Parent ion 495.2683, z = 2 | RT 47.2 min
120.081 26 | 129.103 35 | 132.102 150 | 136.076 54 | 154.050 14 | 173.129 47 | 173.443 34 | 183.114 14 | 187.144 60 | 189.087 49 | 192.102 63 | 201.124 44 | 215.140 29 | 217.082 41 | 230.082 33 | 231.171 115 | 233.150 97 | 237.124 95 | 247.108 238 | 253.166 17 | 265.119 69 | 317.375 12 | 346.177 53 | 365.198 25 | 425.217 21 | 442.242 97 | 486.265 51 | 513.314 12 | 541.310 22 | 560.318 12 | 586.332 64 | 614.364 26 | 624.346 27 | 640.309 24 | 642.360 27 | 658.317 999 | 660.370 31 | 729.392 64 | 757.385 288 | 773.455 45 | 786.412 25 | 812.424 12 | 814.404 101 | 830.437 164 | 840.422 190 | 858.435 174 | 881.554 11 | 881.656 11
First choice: SEIRGDVTI (secure, 99%)
PTMs: none
Chemical formula: C41H72N12O16
Monoisotopic mass: 988.5189 Da
Error: +3.2 ppm
Matched intensity: 67%
Cleavages seen: 6 of 8
Neutral mass: 988.522 Da
Annotated peaks:
* 132.102 = y1
* 173.129 = int(VT-CO)
* 183.114 = int(VT-H2O)
* 189.087 = a2
* 201.124 = int(VT)
* 215.140 = y2-H2O
* 217.082 = b2
* 233.150 = y2
* 442.242 = int(IRGD)
* 486.265 = b4
* 640.309 = b6-H2O
* 642.360 = y6-H2O
* 658.317 = b6
* 660.370 = y6
* 729.392 = a7
* 757.385 = b7
* 773.455 = y7
* 830.437 = a8
* 840.422 = b8-H2O
* 858.435 = b8

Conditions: The sample is from Homo sapiens. The spectra come from peptides that were not subjected to protease digestion. Measured on Orbitrap Fusion.